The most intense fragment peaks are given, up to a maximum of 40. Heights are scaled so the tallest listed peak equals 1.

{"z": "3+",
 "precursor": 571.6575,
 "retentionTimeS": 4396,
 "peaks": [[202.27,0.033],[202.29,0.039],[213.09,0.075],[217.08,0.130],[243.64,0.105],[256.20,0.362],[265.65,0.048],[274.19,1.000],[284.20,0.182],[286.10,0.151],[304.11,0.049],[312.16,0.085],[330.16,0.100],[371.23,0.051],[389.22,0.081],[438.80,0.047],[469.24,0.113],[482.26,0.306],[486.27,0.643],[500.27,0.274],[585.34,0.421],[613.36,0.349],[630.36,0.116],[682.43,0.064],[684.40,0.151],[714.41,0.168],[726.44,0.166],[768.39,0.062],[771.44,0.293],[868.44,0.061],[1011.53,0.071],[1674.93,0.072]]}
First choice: (cam)-LISEILSESVVPDVR
P(correct): 70%
Next best: none in contention
Observed mass: 1711.951 Da
Peak identities: 213.09 int. PD | 217.08 int. SE | 243.64 y4++ | 256.20 a2+ | 274.19 y2+ | 284.20 b2+ | 286.10 int. SES-H2O | 304.11 int. SES | 312.16 int. VPD | 330.16 int. ISE | 371.23 b3+ | 389.22 y3+ | 469.24 y4-NH3+ | 482.26 b4-H2O+ | 486.27 y4+ | 500.27 b4+ | 585.34 y5+ | 613.36 b5+ | 684.40 y6+ | 726.44 b6+ | 771.44 y7+ | 1011.53 b9-H2O+

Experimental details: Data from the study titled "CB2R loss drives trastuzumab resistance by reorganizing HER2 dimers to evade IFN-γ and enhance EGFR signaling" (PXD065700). Sample origin: Homo sapiens. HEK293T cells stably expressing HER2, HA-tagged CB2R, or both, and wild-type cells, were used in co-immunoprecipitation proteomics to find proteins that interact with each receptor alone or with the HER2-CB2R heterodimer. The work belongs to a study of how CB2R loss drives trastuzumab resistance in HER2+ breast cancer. Experimental condition: strain: HEK293T; material: cells; genotype: wild type. Proteins were cut into peptides with trypsin. MS/MS on Q Exactive, fragmentation by HCD.